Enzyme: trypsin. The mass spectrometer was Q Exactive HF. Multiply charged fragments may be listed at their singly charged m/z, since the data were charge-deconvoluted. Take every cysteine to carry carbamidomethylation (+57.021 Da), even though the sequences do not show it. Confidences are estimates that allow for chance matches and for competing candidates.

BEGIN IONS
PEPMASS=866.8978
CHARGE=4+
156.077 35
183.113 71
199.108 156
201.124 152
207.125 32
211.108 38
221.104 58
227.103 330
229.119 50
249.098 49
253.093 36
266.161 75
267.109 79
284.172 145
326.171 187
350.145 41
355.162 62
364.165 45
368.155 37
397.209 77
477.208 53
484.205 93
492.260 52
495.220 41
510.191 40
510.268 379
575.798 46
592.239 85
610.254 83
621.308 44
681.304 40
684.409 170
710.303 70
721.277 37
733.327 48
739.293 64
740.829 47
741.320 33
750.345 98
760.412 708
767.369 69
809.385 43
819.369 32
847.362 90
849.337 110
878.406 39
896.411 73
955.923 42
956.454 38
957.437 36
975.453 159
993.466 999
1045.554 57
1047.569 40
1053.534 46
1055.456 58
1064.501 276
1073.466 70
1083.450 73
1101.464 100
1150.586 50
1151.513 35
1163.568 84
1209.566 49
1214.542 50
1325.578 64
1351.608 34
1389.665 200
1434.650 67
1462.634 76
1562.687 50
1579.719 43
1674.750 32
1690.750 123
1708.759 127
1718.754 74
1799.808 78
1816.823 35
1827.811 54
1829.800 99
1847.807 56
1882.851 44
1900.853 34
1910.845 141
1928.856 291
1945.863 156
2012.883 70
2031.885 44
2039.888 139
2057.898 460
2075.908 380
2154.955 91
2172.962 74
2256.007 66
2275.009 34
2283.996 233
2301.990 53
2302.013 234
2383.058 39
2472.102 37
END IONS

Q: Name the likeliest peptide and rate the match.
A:
#1 EVEHDEQPHIEHVEHTEPEVAPEQEPEHK - high

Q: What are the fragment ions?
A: 284.172 -> y2; 510.268 -> y4; 767.369 -> y6; 896.411 -> y7; 993.466 -> y8; 1064.501 -> y9; 1163.568 -> y10; 1389.665 -> y12; 229.119 -> b2; 495.220 -> b4; 610.254 -> b5; 739.293 -> b6; 1101.464 -> b9; 1214.542 -> b10; 740.829 -> b12++; 1579.719 -> b13; 1708.759 -> b14; 2075.908 -> b17; 2172.962 -> b18; 2301.990 -> b19; 1151.513 -> b19++; 2472.102 -> b21; 266.161 -> y2-H2O; 492.260 -> y4-H2O; 750.345 -> y6-NH3; 878.406 -> y7-H2O; 975.453 -> y8-H2O; 211.108 -> b2-H2O; 477.208 -> b4-H2O; 592.239 -> b5-H2O; 721.277 -> b6-H2O; 849.337 -> b7-H2O; 1083.450 -> b9-H2O; 1325.578 -> b11-H2O; 1462.634 -> b12-H2O; 1562.687 -> b13-NH3; 1690.750 -> b14-H2O; 1827.811 -> b15-H2O; 1928.856 -> b16-H2O; 2057.898 -> b17-H2O; 2154.955 -> b18-H2O; 2283.996 -> b19-H2O; 2383.058 -> b20-H2O; 201.124 -> a2; 1073.466 -> a9; 199.108 -> internal EP-CO; 227.103 -> internal EP; 249.098 -> internal EH-H2O; 253.093 -> internal HD; 267.109 -> internal EH; 326.171 -> internal PEV; 350.145 -> internal EHT-H2O; 355.162 -> internal EQP; 364.165 -> internal PEH; 368.155 -> internal EHT; 397.209 -> internal PEVA; 484.205 -> internal PEQE; 510.191 -> internal HDEQ; 710.303 -> internal PEQEPE

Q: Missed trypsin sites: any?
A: Zero.

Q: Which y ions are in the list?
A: y2, y4, y6, y7, y8, y9, y10 and y12.

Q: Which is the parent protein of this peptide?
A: BTB domain-containing protein (SMACR_07310, A0A8S8ZHR1), residues 479 to 507.

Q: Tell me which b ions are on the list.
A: b2, b4, b5, b6, b9, b10, b12, b13, b14, b17, b18, b19 and b21.